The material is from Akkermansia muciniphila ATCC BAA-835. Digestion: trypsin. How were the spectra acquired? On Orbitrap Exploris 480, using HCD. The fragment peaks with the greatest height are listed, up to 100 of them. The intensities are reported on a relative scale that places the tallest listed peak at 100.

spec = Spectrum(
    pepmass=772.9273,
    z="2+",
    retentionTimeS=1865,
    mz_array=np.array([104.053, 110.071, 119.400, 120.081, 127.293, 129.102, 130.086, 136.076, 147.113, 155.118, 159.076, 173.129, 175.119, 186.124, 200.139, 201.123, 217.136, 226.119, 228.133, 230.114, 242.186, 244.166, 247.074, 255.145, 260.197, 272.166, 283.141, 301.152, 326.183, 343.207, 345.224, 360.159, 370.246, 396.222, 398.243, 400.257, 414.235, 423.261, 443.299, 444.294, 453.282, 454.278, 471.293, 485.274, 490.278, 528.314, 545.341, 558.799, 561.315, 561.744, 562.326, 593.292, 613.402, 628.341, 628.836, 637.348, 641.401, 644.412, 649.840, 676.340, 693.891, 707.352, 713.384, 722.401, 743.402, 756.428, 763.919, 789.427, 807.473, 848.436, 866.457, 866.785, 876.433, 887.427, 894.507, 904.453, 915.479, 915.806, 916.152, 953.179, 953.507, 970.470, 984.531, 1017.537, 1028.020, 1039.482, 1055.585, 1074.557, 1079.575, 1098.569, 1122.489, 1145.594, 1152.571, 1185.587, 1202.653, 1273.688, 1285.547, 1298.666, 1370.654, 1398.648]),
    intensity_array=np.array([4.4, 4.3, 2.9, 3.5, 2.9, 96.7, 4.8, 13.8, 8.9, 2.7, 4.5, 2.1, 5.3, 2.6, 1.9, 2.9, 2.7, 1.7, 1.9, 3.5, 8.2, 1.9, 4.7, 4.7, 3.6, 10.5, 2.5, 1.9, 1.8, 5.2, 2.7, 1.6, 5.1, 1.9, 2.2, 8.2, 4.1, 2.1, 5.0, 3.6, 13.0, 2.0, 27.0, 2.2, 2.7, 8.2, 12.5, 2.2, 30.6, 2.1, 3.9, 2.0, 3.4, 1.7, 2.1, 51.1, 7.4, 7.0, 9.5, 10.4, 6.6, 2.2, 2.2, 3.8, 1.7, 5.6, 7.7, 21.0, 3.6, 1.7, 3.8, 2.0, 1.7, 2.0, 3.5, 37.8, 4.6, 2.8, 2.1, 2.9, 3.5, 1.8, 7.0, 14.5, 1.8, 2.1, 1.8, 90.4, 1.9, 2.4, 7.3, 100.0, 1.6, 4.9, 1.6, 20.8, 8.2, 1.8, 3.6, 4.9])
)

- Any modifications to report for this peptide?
  No, none.

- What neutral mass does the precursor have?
  Neutral mass: 1543.840 Da; formula: (m/z − 1.00728) × 2.

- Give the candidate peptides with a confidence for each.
  * TGIKAGIDIDAFAPR | 0.99

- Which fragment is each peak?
  F immonium 120.081, b2 159.076, y1 175.119, internal KA 200.139, internal IK 242.186, a3 244.166, y2-NH3 255.145, y3-NH3 326.183, y3 343.207, internal GIKA 370.246, b4 400.257, a5 443.299, b5-H2O 453.282, b5 471.293, y4 490.278, b6 528.314, y5 561.315, a7 613.402, b13-H2O 2+ 628.341, b13-NH3 2+ 628.836, b13 2+ 637.348, b7 641.401, y6 676.340, y13 2+ 693.891, y14 2+ 722.401, b8 756.428, prec-H2O 2+ 763.919, y7 789.427, y8-NH3 887.427, y8 904.453, b10 984.531, y9 1017.537, y10 1074.557, y11 1145.594, b12 1202.653, b13 1273.688